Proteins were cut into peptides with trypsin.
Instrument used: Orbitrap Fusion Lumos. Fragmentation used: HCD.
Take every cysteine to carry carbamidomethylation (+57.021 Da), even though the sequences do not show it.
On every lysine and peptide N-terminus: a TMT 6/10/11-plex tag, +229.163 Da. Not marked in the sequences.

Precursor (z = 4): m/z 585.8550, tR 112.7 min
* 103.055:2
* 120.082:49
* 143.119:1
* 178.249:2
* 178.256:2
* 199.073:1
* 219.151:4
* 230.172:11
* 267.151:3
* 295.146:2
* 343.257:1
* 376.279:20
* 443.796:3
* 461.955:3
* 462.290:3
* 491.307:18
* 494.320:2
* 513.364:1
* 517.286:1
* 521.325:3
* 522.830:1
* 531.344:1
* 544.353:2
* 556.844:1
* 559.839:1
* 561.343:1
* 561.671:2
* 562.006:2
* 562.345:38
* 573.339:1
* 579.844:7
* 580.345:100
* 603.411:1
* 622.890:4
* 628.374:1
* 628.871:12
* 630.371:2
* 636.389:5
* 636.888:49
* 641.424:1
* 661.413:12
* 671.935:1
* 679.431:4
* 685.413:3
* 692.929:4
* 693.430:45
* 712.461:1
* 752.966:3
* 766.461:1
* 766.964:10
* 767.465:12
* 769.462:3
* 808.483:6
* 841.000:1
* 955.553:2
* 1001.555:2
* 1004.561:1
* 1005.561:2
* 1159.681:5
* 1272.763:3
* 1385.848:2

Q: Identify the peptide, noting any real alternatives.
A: LKGETGDILFFVADK
Match probability: 99%
Other possibilities: -

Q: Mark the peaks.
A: y1 376.279 | y2 491.307 | y3 562.345 | y4 661.413 | y5 808.483 | y6 955.553 | b1 343.257 | b4 2+ 443.796 | b5 2+ 494.320 | b6 2+ 522.830 | b7 1159.681 | b7 2+ 580.345 | b8 1272.763 | b8 2+ 636.888 | b9 1385.848 | b9 2+ 693.430 | b10 2+ 766.964 | b8-NH3 2+ 628.374 | internal FF-CO 267.151 | internal FF 295.146 | imm. F 120.082 | tag ion 230.172 | b10 2+ 13C 767.465

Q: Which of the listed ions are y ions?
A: y1, y2, y3, y4, y5 and y6.